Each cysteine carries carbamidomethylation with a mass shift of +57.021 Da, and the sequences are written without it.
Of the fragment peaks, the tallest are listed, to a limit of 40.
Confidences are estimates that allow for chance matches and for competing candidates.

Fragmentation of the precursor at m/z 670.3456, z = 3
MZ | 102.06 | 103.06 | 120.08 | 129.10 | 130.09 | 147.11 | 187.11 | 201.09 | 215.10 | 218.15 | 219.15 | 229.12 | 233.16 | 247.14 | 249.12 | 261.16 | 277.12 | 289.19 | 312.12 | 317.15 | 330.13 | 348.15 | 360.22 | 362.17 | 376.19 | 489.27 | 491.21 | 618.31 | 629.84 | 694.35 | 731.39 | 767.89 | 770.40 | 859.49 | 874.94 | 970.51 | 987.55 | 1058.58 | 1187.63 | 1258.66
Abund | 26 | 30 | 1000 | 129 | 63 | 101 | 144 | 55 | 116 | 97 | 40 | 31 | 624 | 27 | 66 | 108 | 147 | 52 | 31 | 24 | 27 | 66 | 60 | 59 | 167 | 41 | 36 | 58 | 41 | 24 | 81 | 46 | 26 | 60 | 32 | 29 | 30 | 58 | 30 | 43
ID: FIDVFEAEAQKIEEAAAK
Probability correct: 0.99
Lower-ranked matches: none in contention
Chemical formula: C91H141N21O30
Calculated monoisotopic mass: 2008.0153 Da
Error: -0.2 ppm
Intensity explained: 97%
Bonds covered: 16 of 17
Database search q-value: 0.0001
Precursor neutral mass: 2008.015 Da
Fragment matches:
m/z 102.06: immonium E
m/z 120.08: immonium F
m/z 129.10: y1-H2O
m/z 130.09: y1-NH3
m/z 147.11: y1
m/z 187.11: int(DV-CO)
m/z 201.09: int(EA)
m/z 215.10: int(DV)
m/z 218.15: y2
m/z 219.15: int(VF-CO)
m/z 229.12: int(ID)
m/z 233.16: a2
m/z 247.14: int(VF)
m/z 249.12: int(FE-CO)
m/z 261.16: b2
m/z 277.12: int(FE)
m/z 289.19: y3
m/z 312.12: int(EAE-H2O)
m/z 330.13: int(EAE)
m/z 348.15: int(FEA)
m/z 360.22: y4
m/z 362.17: int(DVF)
m/z 376.19: b3
m/z 489.27: y5
m/z 491.21: int(DVFE)
m/z 618.31: y6
m/z 629.84: y12²⁺
m/z 694.35: y13²⁺
m/z 731.39: y7
m/z 767.89: y14²⁺
m/z 859.49: y8
m/z 874.94: y16²⁺
m/z 987.55: y9
m/z 1058.58: y10
m/z 1187.63: y11
m/z 1258.66: y12

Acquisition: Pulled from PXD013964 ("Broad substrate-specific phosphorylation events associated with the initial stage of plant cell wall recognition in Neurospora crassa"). The biological source of the sample is Neurospora crassa. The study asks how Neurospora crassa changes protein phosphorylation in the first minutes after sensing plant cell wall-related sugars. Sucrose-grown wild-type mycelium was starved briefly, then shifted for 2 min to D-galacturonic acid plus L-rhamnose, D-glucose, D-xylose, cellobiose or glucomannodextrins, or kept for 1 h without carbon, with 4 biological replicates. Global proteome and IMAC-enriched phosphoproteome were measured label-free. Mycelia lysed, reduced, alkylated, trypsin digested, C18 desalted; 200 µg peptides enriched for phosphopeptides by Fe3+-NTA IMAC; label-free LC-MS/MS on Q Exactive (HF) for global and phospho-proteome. Experimental condition: strain: FGSC 2489; genotype: wild type; medium: Vogel's salts, pre-grown on 2% sucrose; treatment: glucomannodextrins; dose: 2 mM; time: 2 minute. Enzyme: trypsin.